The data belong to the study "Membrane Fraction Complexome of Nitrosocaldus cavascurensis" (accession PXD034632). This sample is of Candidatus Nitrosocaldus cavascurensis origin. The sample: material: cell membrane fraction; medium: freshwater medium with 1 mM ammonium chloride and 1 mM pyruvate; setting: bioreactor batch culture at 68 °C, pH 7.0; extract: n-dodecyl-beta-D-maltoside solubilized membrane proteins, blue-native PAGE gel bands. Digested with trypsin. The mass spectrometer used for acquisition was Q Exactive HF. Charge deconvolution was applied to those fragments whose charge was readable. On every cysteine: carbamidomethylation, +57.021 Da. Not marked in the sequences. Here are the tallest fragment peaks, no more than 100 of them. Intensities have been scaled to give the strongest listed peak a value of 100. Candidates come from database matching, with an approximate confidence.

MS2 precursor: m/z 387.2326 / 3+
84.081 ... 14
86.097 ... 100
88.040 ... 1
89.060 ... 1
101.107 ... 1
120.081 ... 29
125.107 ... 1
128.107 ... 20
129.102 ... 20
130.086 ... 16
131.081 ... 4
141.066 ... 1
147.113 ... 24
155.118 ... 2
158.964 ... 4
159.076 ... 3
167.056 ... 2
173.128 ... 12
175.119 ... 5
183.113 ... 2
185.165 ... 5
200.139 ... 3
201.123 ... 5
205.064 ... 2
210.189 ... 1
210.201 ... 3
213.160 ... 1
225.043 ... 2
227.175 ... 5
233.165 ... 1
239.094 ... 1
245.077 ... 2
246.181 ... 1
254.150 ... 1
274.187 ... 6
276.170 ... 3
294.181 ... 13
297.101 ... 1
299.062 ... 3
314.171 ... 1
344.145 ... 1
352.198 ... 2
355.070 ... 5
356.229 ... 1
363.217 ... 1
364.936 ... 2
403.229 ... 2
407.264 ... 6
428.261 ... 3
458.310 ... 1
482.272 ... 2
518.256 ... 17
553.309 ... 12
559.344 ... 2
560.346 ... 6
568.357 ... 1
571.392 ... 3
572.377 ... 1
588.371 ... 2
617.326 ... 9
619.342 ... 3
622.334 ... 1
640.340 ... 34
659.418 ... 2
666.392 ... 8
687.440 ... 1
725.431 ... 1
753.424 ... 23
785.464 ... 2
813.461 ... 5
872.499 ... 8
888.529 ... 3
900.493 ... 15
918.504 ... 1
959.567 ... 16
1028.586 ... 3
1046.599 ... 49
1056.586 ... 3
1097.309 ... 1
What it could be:
1) LSALRPDIFK (prob. 99%)
Mods: none
Molecular formula: C54H90N14O14
Error: -0.1 ppm
Taxon: Candidatus Nitrosocaldus
Observed mass: 1158.676 Da
Order not fixed by the main ion series: L4-R5, P6-D7
Peak annotations: 84.081 [imm K-17] | 86.097 [imm L/I] | 88.040 [imm D] | 101.107 [imm K] | 120.081 [imm F] | 129.102 [y1-18] | 130.086 [y1-17] | 131.081 [int SA-28] | 141.066 [int SA-18] | 147.113 [y1] | 159.076 [int SA] | 173.128 [a2] | 183.113 [b2-18] | 201.123 [b2] | 254.150 [b3-18] | 276.170 [y2-18] | 294.181 [y2] | 407.264 [y3] | 428.261 [int SALR] | 482.272 [int LRPD] | 619.342 [y5] | 725.431 [a7] | 753.424 [b7] | 888.529 [y7] | 959.567 [y8] | 1028.586 [y9-18] | 1046.599 [y9]